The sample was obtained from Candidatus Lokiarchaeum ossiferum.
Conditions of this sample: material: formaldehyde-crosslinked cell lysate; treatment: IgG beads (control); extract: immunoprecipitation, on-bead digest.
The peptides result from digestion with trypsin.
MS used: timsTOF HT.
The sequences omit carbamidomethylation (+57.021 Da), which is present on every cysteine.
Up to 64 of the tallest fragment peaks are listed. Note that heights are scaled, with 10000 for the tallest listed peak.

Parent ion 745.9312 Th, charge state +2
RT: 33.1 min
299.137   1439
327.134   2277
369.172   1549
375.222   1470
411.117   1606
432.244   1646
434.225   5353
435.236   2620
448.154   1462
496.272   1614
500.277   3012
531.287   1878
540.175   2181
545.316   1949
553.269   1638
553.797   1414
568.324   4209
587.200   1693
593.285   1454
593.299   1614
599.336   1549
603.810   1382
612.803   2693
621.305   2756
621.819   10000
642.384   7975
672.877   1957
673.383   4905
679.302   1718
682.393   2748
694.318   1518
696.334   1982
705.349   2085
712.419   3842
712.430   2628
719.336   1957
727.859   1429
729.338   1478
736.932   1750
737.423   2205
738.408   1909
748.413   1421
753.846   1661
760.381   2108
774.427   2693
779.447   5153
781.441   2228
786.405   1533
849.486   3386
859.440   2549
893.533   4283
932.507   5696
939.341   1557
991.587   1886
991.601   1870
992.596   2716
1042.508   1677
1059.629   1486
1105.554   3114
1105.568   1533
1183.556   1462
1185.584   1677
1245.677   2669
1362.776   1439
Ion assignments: y3 +EVK at 375.222 | y4 +G at 432.244 | y6 +PI at 642.384 | y7 +H at 779.447 | y9 +VL at 991.587 | y12 +EEI at 1362.776 | b4 at 500.277 | b5 +V at 599.336 | b6 +L at 712.419 | b7 +H at 849.486 | b9 +PI at 1059.629 | b11 +GE at 1245.677 | b12 2+ +V at 672.877 | y12-NH3 2+ at 673.383 | b3-H2O at 369.172 | precursor-H2O 2+ at 736.932 | precursor-NH3 2+ at 737.423 | int(PIGEV) at 496.272
Likeliest peptide: KEEIVLHPIGEVK (secure, 99%)
Modified residues: none
Formula: C68H115N17O20
Calculated mass: 1489.8504 Da
Error: -1.7 ppm
Share of listed intensity explained: 31%
Backbone bonds with an ion: 9 of 12
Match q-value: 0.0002
Protein: TsaA-like domain-containing protein (NEF87_002522, A0ABY6HV55)
Location: 5-17
Stretches of unproven order: E2-I4, P8-I9